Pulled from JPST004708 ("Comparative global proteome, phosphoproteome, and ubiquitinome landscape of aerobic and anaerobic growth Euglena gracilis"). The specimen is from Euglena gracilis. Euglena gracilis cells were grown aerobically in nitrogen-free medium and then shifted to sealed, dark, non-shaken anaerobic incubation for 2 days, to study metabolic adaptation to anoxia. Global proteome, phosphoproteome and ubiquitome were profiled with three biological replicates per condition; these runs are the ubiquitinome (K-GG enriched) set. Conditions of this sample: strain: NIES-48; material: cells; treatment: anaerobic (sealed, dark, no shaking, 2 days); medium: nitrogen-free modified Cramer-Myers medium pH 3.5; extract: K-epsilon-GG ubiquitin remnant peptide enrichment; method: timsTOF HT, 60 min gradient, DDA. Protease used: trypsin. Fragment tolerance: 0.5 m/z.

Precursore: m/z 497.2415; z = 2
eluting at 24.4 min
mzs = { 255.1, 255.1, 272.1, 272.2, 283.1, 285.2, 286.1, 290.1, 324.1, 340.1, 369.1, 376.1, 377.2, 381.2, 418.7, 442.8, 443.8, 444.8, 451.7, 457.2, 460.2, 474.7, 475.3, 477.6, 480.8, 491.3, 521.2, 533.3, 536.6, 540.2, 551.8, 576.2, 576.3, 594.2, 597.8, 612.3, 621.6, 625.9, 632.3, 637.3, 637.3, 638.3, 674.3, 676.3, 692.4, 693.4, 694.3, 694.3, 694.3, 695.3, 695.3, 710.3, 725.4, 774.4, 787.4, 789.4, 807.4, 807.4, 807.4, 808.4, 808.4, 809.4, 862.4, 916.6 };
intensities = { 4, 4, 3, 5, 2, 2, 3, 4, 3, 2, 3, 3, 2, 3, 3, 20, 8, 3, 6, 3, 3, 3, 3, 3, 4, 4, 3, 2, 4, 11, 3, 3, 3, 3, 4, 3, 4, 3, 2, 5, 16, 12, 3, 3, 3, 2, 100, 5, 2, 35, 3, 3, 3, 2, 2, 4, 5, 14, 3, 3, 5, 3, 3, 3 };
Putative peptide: WLGPYSDR 0.90
PTMs: none; Molecular formula: C46H64N12O13; Calculated mass: 992.4716 Da; Mass error: -3.2 ppm; Share of listed intensity explained: 38%; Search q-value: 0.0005; Precursor neutral mass: 992.468 Da
What each peak is:
y6 694.3
y5 637.3
y7 807.4
y4 540.2
y2 290.1
y7-H2O 789.4
y3 377.2